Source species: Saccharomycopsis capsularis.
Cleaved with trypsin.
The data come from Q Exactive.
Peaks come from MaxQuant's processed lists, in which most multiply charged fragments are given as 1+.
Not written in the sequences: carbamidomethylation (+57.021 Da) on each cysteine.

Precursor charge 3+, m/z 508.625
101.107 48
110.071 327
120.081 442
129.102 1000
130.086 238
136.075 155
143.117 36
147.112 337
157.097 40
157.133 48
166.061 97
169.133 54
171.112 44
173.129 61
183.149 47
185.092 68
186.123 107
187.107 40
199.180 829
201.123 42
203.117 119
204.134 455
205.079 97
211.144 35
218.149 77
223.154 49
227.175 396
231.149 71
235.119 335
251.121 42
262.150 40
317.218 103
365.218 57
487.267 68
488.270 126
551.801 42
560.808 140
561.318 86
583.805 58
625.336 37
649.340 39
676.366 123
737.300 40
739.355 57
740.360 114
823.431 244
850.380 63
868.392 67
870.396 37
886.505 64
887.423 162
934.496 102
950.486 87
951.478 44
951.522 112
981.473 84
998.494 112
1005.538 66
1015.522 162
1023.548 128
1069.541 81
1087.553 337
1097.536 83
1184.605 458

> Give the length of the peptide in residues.
Its length is 14 residues.

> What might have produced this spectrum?
LLIPHSQM(+15.99)GTLIGK
Estimated probability: 0.99

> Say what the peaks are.
147.112 is y1 +K; 204.134 is y2 +G; 317.218 is y3 +I; 950.486 is y9; 1087.553 is y10 +H; 1184.605 is y11 +P; 227.175 is b2 +LL; 129.102 is y1-H2O; 130.086 is y1-NH3; 186.123 is y2-H2O; 187.107 is y2-NH3; 1023.548 is y10-CH4SO; 1069.541 is y10-H2O; 583.805 is y11-H2O(2+); 199.180 is a2; 143.117 is internal IG-CO; 171.112 is internal IG; 183.149 is internal IP-CO; 211.144 is internal IP; 235.119 is internal PH; 101.107 is imm. K; 110.071 is imm. H

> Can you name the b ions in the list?
b2.

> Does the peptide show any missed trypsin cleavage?
There are none.